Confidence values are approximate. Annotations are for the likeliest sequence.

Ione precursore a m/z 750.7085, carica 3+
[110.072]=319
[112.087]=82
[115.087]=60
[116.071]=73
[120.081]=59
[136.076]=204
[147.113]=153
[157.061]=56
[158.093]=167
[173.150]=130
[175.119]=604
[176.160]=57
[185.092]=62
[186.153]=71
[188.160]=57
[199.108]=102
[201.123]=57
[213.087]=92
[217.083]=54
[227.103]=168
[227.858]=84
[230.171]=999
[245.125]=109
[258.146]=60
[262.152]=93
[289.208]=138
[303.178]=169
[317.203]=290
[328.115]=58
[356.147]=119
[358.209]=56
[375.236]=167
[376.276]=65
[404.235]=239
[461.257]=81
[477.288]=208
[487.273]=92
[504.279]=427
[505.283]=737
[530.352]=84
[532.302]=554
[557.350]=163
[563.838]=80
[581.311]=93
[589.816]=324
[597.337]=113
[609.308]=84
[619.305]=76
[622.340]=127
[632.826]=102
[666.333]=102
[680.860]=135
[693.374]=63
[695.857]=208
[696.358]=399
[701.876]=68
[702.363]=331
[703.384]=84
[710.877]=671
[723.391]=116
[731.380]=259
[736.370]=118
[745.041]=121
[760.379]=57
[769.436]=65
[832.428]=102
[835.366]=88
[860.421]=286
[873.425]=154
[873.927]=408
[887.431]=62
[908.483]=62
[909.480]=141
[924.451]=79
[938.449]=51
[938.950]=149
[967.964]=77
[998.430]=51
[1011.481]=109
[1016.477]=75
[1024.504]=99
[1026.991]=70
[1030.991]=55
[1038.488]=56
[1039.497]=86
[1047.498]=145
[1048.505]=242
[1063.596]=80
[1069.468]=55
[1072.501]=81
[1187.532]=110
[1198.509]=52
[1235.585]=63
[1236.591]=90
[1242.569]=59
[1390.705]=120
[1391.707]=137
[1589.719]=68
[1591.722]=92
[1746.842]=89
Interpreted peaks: 112.09 [R-17 immonium], 158.09 [y1-17], 175.12 [y1], 185.09 [internal PD-28], 199.11 [internal TP], 201.12 [internal LS], 213.09 [internal PD], 227.10 [internal PE], 230.17 [cleaved tag], 245.13 [y2-17], 262.15 [y2], 289.21 [a1], 317.20 [b1], 328.12 [internal PDD], 356.15 [internal PEE], 358.21 [y3-17], 375.24 [y3], 404.24 [b2], 477.29 [a3], 487.27 [b3-18], 504.28 [y4], 505.28 [b3], 532.30 [y7^2+], 589.82 [y8^2+], 619.31 [y5], 695.86 [y10^2+], 703.38 [a5], 731.38 [b5], 745.04 [p-17^3+], 760.38 [y11^2+], 832.43 [a6], 860.42 [b6], 873.43 [y13^2+], 873.93 [b12^2+], 887.43 [internal PDDSK(+229.16)D], 938.45 [b13^2+], 1063.60 [y7], 1072.50 [b8], 1187.53 [b9], 1390.71 [y10], 1391.71 [y10 iso1], 1746.84 [b12]
First choice: (+229.16)-SSTPEEPDDSK(+229.16)DELSR (0.99)
Modifications: a TMT 6/10/11-plex tag on the N-terminus and a TMT 6/10/11-plex tag on K11
Elemental formula: C87[13C]8H154N22[15N]2O38
Intensity explained: 56%

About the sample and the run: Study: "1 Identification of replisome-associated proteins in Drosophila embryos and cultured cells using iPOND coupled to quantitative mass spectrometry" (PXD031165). The sample was taken from Drosophila melanogaster. The sample: extract: iPOND streptavidin pull-down of EdU-labelled nascent chromatin; multiplexed conditions: EdU pulse and thymidine chase replicates. Enzyme: trypsin. Note that fragmentation was by HCD.